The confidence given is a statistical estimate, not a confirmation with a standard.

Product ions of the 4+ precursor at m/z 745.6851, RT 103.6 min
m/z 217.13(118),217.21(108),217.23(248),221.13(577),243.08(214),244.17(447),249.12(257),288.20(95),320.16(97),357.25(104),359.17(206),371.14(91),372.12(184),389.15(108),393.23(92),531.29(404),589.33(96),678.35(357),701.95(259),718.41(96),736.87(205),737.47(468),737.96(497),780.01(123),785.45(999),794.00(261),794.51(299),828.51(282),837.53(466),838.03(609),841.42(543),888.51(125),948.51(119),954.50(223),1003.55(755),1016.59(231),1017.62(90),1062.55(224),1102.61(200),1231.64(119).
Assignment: IAVVRREPVGLVLAISPFNYPVNLAGSK [0.90]
PTMs: none | Precursor error: +1.5 ppm | Intensity explained: 42% | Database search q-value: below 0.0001 | Organism: Streptococcus mutans
Fragment ions: 359.17 internal PFN, 393.23 y(8)^2+, 589.33 y(6), 701.95 b(13)^2+, 737.47 b(14)^2+, 785.45 y(8), 794.00 b(15)^2+, 794.51 b(15)^2+ iso1, 828.51 b(16)-H2O^2+, 837.53 b(16)^2+, 838.03 b(16)^2+ iso1, 948.51 y(9), 1016.59 b(19)^2+, 1062.55 y(10)

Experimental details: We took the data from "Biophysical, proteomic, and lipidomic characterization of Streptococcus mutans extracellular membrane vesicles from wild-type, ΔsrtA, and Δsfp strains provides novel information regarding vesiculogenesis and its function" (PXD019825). Source species: Streptococcus mutans serotype C. Recorded for this sample: material: cytoplasmic membrane; medium: Terleckyj defined medium; genotype: sfp deletion. The digesting enzyme was trypsin. MS/MS acquired on Q Exactive HF.